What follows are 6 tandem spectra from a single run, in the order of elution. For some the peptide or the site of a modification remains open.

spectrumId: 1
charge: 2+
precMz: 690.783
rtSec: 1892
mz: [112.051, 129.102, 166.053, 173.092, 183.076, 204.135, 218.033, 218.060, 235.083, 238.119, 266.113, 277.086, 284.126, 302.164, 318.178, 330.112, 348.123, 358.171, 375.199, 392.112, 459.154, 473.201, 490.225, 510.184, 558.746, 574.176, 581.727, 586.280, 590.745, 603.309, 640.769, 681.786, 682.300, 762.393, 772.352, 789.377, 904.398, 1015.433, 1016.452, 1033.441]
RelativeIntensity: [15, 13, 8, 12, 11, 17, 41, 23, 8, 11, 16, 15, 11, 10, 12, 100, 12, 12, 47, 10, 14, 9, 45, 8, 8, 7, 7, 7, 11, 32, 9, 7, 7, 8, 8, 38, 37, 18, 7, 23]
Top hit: no confident match
Measured neutral mass: 1379.551 Da

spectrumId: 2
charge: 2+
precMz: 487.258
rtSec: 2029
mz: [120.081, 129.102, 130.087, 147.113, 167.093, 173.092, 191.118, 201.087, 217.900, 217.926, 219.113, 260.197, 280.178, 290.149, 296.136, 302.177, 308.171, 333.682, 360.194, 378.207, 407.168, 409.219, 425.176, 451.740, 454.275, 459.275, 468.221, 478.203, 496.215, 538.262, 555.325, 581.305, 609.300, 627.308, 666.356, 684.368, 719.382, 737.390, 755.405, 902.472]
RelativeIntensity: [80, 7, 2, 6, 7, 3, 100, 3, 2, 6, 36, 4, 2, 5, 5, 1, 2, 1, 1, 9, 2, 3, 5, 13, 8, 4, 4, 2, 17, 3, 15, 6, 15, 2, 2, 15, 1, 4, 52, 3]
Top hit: AFAETH[Carbamidomethyl]IK, 90%
Formula: C44H68N12O13; Matched intensity: 89%; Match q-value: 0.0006; From protein: Leucine-rich PPR motif-containing protein, mitochondrial (LRPPRC, P42704); Species: Homo sapiens; Measured neutral mass: 972.501 Da
Assigned peaks:
Imm-F	120.081
y1-H2O+	129.102
y1-NH3+	130.087
y1+	147.113
internal-AE-CO	173.092
a2+	191.118
internal-AE	201.087
b2+	219.113
y2+	260.197
internal-H[Carbamidomethyl]I-CO	280.178
b3+	290.149
internal-TH[Carbamidomethyl]	296.136
internal-H[Carbamidomethyl]I	308.171
y5-H2O++	333.682
y6++	378.207
internal-ETH[Carbamidomethyl]-H2O	407.168
internal-TH[Carbamidomethyl]I	409.219
internal-ETH[Carbamidomethyl]	425.176
y7++	451.740
y3+	454.275
internal-AETH[Carbamidomethyl]	496.215
internal-ETH[Carbamidomethyl]I	538.262
y4+	555.325
y5-H2O+	666.356
y5+	684.368
y6-H2O+	737.390
y6+	755.405
y7+	902.472

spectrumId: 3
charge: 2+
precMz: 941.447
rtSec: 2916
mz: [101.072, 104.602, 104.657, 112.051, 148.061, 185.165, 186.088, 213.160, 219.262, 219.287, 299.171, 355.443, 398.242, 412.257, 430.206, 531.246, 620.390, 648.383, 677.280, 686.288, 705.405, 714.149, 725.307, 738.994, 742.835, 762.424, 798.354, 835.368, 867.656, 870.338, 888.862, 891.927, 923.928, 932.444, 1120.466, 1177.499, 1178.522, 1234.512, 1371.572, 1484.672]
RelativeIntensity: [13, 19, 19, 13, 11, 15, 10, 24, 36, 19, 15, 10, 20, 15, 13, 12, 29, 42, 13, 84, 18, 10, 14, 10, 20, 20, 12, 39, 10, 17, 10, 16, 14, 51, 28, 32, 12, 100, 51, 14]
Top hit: VLGQLHGGPSSC[Carbamidomethyl]SATGTN[Ammonia-loss]R, 70%; or anything else, 30%
Measured neutral mass: 1880.879 Da
Assigned peaks:
Imm-Q	101.072
a2+	185.165
internal-GQ	186.088
b2+	213.160
internal-LGQ	299.171
b4+	398.242
internal-LGQL	412.257
y4+	430.206
y5+	531.246
a6+	620.390
b6+	648.383
y14-H2O++	677.280
y14++	686.288
b7+	705.405
y15++	742.835
b8+	762.424
y16-NH3++	798.354
y17++	835.368
y18++	891.927
p-H2O++	932.444
y11+	1120.466
y12+	1177.499
y13+	1234.512
y14+	1371.572
y15+	1484.672

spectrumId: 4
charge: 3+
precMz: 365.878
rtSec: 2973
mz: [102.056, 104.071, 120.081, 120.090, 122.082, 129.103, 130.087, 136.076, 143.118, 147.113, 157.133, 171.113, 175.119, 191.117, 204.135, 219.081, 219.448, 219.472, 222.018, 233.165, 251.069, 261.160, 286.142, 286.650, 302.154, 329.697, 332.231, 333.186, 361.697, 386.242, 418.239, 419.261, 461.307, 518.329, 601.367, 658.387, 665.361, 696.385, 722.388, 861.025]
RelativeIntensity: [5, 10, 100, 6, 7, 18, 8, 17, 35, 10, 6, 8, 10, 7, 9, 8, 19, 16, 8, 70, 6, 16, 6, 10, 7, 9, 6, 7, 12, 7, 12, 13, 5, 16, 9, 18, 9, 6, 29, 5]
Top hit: LFIGM[Oxidation]VSK[Carbamidomethyl]K, 75%; or anything else, 25%
Measured neutral mass: 1094.612 Da
Assigned peaks:
Imm-F	120.081
y1-H2O+	129.103
y1-NH3+	130.087
internal-IG-CO	143.118
y1+	147.113
internal-IG	171.113
a2+	233.165
b2+	261.160
y6-CH4SO++	329.697
y2+	332.231
y5++	333.186
y6++	361.697
y7-CH4SO++	386.242
y7++	418.239
y3+	419.261
y4+	518.329
y5-CH4SO+	601.367
y6-CH4SO+	658.387
y5+	665.361
y6+	722.388

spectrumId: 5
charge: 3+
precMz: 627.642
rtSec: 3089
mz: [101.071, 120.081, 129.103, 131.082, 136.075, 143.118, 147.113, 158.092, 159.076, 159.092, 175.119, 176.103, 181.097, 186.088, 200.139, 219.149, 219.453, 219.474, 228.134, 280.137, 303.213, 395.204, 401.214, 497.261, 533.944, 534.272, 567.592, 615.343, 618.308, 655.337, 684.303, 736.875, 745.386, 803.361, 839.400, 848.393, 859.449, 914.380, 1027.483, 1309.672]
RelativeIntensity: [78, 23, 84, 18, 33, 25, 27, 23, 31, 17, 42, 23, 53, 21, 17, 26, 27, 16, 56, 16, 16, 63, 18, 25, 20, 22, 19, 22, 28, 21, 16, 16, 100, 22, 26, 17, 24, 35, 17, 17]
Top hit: [Carbamidomethyl]-TGQPMINLYTDRETGK, 20%; or TGQPM[Carbamidomethyl]INLYTDRETGK, 5%; or anything else, 75%
Measured neutral mass: 1879.904 Da
Assigned peaks, assuming the first:
Imm-Q	101.071
y1-H2O+	129.103
a1+	131.082
Imm-Y	136.075
y1+	147.113
b1+	159.076
y11++	655.337
b14++	839.400
y11+	1309.672

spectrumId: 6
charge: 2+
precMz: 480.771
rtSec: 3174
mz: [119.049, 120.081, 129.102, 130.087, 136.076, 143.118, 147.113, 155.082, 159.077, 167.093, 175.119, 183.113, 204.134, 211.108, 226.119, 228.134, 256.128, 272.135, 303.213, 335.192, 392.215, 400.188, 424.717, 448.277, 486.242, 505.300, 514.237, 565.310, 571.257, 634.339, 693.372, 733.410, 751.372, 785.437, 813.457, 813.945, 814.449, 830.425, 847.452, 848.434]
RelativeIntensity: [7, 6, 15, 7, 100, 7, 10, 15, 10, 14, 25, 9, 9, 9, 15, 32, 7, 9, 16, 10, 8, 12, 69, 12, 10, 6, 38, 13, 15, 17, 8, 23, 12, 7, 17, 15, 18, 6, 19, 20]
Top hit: INVE[Carbamidomethyl]LSTK, 70%; or anything else, 30%
Measured neutral mass: 959.527 Da
Assigned peaks:
y1-H2O+	129.102
y1-NH3+	130.087
y1+	147.113
b2-NH3+	211.108
b2+	228.134
y3+	335.192
y4+	448.277
y5+	634.339
y6+	733.410
y7-NH3+	830.425
y7+	847.452

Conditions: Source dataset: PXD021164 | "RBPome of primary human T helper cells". This sample is of Homo sapiens origin. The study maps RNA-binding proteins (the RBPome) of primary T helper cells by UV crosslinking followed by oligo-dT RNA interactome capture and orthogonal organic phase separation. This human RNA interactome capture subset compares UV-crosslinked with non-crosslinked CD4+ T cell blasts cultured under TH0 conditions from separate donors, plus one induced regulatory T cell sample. Recorded for this sample: material: CD4+ T helper cells (TH0 culture); treatment: UV crosslinking; extract: oligo-dT RNA interactome capture eluate, RNase treated. Protease for the digest: trypsin. Instrument and fragmentation method: Q Exactive HF, HCD.